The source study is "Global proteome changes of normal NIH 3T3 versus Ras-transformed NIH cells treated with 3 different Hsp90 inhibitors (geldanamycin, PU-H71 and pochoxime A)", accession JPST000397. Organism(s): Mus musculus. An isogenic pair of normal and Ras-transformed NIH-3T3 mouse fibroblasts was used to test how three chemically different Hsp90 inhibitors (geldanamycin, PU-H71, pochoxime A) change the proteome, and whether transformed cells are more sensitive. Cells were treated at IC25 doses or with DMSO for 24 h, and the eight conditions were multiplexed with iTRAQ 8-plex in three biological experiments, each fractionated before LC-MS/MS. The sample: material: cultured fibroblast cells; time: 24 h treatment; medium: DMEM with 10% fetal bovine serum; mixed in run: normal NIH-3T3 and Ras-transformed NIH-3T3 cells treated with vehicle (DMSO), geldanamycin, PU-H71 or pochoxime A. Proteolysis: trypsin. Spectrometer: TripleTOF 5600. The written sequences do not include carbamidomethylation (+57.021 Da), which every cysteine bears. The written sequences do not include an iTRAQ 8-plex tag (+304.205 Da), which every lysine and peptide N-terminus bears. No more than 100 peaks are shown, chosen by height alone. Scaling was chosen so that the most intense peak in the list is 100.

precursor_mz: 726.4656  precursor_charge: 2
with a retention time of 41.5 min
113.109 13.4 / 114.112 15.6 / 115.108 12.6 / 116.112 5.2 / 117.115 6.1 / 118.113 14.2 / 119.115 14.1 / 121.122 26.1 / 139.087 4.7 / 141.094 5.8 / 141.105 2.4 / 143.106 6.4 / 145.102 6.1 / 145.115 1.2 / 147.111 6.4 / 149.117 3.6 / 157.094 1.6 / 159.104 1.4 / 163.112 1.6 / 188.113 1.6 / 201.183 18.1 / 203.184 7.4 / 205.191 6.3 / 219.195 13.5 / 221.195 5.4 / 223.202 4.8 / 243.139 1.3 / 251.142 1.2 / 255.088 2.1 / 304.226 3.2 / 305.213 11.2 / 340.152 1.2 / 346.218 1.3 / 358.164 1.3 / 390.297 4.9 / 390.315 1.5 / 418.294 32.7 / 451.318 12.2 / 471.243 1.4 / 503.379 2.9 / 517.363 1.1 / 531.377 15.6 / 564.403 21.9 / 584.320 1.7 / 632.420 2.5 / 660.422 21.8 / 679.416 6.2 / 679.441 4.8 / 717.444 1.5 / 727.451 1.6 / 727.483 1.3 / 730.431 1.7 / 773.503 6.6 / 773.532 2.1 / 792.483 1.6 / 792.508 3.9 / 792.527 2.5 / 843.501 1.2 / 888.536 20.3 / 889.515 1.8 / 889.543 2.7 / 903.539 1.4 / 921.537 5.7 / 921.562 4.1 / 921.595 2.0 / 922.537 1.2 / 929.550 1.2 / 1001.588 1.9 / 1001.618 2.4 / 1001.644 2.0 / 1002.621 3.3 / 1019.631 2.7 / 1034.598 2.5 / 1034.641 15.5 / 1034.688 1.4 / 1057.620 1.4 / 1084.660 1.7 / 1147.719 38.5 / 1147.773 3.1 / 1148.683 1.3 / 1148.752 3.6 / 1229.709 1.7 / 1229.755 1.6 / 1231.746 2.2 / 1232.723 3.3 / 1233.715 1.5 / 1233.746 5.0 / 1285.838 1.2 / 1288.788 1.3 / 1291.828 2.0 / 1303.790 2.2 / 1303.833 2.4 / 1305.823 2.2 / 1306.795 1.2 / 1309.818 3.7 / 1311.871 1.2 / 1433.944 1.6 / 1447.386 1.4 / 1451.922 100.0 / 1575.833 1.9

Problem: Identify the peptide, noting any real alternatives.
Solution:
  LLEIDLK - almost certain

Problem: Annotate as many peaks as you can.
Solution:
- p, 1451.922
- b1, 418.294
- tag reporter, 121.122
- y2, 564.403
- b3, 660.422
- b5, 888.536
- b2, 531.377
- tag reporter, 114.112
- y6, 1034.641
- tag reporter, 118.113
- tag reporter, 119.115
- tag reporter, 113.109
- tag reporter, 115.108
- y1, 451.318
- tag ion, 305.213
- b4, 773.503
- tag reporter, 117.115
- tag reporter, 116.112
- a1, 390.297
- y3, 679.441
- y5, 921.562
- y4, 792.508
- a2, 503.379
- b5 isotope, 889.543
- a3, 632.420
- b6, 1001.618
- int. LEID, 471.243
- y5-H2O, 903.539
- int. EID, 358.164
- int. EID-H2O, 340.152